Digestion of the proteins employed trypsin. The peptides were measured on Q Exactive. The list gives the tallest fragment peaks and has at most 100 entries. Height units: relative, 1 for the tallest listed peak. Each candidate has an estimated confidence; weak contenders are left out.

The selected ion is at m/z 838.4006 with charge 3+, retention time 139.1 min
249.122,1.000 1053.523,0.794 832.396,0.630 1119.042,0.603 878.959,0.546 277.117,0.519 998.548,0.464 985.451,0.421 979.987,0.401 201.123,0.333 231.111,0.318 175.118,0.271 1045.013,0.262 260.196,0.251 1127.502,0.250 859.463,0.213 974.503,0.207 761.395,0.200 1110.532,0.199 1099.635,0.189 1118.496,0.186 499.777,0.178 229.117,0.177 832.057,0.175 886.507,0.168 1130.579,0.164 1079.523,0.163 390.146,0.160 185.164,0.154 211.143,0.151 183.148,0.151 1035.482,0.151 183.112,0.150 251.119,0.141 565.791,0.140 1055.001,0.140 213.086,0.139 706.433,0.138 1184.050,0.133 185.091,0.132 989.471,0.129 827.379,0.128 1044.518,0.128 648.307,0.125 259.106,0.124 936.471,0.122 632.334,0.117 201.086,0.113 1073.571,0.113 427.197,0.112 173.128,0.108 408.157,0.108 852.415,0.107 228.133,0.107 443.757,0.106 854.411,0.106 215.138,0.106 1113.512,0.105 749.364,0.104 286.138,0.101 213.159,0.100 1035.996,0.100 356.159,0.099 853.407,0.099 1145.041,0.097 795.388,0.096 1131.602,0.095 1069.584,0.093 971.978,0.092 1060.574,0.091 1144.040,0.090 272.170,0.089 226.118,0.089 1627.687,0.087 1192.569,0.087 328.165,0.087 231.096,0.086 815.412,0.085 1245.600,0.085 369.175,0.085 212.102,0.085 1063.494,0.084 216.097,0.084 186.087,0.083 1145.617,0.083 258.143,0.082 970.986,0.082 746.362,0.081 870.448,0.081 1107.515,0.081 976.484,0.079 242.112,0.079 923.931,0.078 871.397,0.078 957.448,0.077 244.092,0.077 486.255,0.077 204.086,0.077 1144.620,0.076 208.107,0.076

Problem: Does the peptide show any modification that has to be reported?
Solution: Nope.

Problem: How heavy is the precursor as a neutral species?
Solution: Subtract 1.00728 from the m/z and multiply the result by 3: 2512.180 Da.

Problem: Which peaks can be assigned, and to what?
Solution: 201.123 -> DL-CO internal | 216.097 -> NE-CO internal | 228.133 -> NI internal | 229.117 -> DL internal | 244.092 -> NE internal | 249.122 -> a2 | 259.106 -> b2-H2O | 260.196 -> y2 | 277.117 -> b2 | 390.146 -> b3-H2O | 408.157 -> b3 | 443.757 -> y7^2 | 486.255 -> y4-NH3 | 565.791 -> y9^2 | 746.362 -> y18^3 | 795.388 -> y19^3 | 832.396 -> prec-H2O^3 | 870.448 -> y14-NH3^2 | 878.959 -> y14^2 | 886.507 -> y7 | 936.471 -> y15^2 | 970.986 -> y16-H2O^2 | 979.987 -> y16^2 | 1044.518 -> y17-H2O^2 | 1045.013 -> y17-NH3^2 | 1053.523 -> y17^2 | 1110.532 -> y18-NH3^2 | 1118.496 -> b18-H2O^2 | 1119.042 -> y18^2 | 1127.502 -> b18^2 | 1130.579 -> y9 | 1184.050 -> b19^2 | 1192.569 -> y19^2 | 1245.600 -> y10 | 1627.687 -> b13

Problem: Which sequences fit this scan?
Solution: EFMFSDLRELDEDNIRNELK (near certain)